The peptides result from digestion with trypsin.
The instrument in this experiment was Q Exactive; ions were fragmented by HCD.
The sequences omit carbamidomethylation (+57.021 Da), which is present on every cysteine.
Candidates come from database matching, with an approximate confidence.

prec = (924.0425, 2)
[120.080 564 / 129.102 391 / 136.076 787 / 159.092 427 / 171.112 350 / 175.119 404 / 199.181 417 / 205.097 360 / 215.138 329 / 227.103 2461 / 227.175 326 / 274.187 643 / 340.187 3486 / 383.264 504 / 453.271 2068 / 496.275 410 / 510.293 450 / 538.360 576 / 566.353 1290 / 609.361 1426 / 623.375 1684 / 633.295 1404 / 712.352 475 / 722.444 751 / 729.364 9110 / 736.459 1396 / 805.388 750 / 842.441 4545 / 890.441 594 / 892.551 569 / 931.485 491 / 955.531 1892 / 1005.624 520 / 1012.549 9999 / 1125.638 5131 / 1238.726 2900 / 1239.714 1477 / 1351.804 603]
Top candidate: LGVPEILLGIIPGGGGTQR (0.99)
PTMs: none
Molecular formula: C83H143N23O24
Calculated monoisotopic mass: 1846.0676 Da
Share of listed intensity explained: 81%
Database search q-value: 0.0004
Measured neutral mass: 1846.070 Da
Annotation:
[120.080 564 [unknown] / 129.102 391 [unknown] / 136.076 787 [unknown] / 159.092 427 [unknown] / 171.112 350 [b2] / 175.119 404 [y1] / 199.181 417 [IL-CO internal] / 205.097 360 [unknown] / 215.138 329 [unknown] / 227.103 2461 [PE internal] / 227.175 326 [IL internal] / 274.187 643 [unknown] / 340.187 3486 [PEI internal] / 383.264 504 [unknown] / 453.271 2068 [PEIL internal] / 496.275 410 [b5] / 510.293 450 [unknown] / 538.360 576 [unknown] / 566.353 1290 [PEILL internal] / 609.361 1426 [b6] / 623.375 1684 [PEILLG internal] / 633.295 1404 [unknown] / 712.352 475 [unknown] / 722.444 751 [b7] / 729.364 9110 [y8] / 736.459 1396 [unknown] / 805.388 750 [unknown] / 842.441 4545 [y9] / 890.441 594 [unknown] / 892.551 569 [b9] / 931.485 491 [unknown] / 955.531 1892 [y10] / 1005.624 520 [b10] / 1012.549 9999 [y11] / 1125.638 5131 [y12] / 1238.726 2900 [y13] / 1239.714 1477 [unknown] / 1351.804 603 [y14]]